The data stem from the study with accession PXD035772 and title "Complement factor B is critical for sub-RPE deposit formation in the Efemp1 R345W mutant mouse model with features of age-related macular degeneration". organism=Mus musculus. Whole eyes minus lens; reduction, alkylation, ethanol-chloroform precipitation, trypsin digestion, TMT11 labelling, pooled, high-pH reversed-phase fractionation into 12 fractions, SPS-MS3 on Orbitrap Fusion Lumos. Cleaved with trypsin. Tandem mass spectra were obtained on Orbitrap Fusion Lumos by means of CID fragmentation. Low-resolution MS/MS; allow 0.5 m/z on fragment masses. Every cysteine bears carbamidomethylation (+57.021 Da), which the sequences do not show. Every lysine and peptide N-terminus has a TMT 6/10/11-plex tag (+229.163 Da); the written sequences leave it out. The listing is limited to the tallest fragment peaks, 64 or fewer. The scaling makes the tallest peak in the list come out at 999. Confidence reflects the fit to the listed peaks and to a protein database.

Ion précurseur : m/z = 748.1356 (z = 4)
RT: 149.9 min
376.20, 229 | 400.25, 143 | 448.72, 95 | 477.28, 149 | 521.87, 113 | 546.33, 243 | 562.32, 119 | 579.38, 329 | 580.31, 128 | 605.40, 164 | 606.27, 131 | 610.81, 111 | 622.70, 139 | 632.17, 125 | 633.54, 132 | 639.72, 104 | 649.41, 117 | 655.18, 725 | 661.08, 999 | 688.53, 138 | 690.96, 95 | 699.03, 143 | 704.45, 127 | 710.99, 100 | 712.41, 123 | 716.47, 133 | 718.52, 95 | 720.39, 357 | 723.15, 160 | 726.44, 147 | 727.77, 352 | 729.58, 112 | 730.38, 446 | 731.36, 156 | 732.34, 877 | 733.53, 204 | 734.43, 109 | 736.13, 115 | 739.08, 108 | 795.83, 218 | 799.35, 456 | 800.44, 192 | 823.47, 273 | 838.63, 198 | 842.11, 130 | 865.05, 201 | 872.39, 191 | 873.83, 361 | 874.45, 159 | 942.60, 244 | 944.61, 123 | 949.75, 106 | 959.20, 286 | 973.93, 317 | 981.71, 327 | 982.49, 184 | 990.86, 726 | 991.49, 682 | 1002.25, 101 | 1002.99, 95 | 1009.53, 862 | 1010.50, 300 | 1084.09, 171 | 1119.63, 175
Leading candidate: SYVYGPIPHTFDRDW[Trp->Kynurenin]VAM[Oxidation]QTK, 80%; or another sequence or form, 20%
Assignments: 376.20 (y1), 477.28 (y2), 579.38 (b3), 580.31 (b3 M+1), 605.40 (y3), 661.08 (y14^3), 799.35 (b5), 800.44 (b5 M+1), 823.47 (y5), 873.83 (y12^2), 942.60 (y13^2), 990.86 (y14^2), 1009.53 (b7), 1010.50 (b7 M+1), 1084.09 (b16^2), 1119.63 (b17^2)